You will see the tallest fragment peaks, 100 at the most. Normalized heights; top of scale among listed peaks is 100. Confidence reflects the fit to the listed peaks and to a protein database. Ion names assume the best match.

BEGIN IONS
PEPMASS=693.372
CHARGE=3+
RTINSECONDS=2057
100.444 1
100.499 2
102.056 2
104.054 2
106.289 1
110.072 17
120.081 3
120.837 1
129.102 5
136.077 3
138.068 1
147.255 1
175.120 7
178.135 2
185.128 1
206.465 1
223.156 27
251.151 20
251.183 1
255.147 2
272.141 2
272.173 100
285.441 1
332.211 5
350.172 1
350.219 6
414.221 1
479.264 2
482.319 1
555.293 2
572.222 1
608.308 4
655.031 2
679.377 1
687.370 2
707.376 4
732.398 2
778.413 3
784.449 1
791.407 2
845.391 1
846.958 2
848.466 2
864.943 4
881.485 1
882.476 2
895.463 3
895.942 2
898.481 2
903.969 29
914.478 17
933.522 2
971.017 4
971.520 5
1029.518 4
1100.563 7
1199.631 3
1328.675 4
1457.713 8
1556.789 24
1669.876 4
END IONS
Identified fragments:
ion	m/z
imm(E)	102.06
imm(M)	104.05
imm(H)	110.07
y1	175.12
int. AI	185.13
a2	223.16
b2	251.15
y2-NH3	255.15
y2	272.17
b3-H2O	332.21
b3	350.22
b4	479.26
b5	608.31
a6	679.38
p-H2O^3+	687.37
b6	707.38
b7	778.41
y7	784.45
y16^2+	864.94
b17^2+	903.97
y17^2+	914.48
y18^2+	971.02
y18^2+ M+1	971.52
Proposed peptide: HIVEEVAMNAISAAVRDPR
Confidence in the match: 0.90
Modified residues: none
Elemental formula: C88H148N28O28S
Matched intensity: 71%
Backbone bonds with an ion: 10 of 18
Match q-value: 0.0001
Observed mass: 2077.094 Da

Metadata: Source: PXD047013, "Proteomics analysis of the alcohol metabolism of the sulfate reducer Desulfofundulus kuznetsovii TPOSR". The sample derives from Desulfofundulus sp. TPOSR. Sample details: strain: TPOSR (DSM 110707); genome: GCF_011393055.1; material: cells; treatment: lactate (20 mM) as electron donor; time: mid-exponential phase. The peptides result from digestion with trypsin. Fragmentation: HCD; instrument: Orbitrap Exploris 480.